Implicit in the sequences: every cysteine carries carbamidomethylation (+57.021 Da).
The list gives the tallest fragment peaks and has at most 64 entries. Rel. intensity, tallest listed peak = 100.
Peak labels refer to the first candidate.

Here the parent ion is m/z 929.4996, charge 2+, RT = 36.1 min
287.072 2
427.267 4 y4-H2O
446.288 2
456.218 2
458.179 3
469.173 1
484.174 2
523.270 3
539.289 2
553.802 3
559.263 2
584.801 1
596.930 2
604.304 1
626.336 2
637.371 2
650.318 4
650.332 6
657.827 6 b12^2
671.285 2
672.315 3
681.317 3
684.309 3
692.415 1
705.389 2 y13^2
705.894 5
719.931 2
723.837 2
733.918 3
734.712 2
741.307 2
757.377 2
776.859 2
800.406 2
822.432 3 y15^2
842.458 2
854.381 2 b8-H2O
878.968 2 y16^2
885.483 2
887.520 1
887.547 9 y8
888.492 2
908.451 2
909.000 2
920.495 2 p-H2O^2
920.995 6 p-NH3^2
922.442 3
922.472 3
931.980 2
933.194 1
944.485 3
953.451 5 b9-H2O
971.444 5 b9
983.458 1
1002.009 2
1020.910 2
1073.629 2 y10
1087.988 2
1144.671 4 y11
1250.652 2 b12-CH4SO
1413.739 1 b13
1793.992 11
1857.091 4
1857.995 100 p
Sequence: TLSM[+15.9949]HQASVPVFVQGLK
P(correct): 0.99
Lower-ranked matches: none found
Elemental formula: C83H136N22O24S; Mass error: +1.5 ppm; Backbone bonds with an ion: 8 of 16; Protein match: DUF1993 domain-containing protein (CCNA_03769, A0A0H3CD32); Organism: Caulobacter vibrioides; Order not fixed by the main ion series: S3-M4, H5-Q6, S8-V9, P10-F12, Q14-K17

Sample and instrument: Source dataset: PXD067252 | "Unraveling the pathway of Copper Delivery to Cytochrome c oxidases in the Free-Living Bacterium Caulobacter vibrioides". Taxon: Caulobacter vibrioides NA1000. Conditions of this sample: strain: NA1000; material: whole cells. Peptides were produced with trypsin as the protease. Which instrument? timsTOF Pro.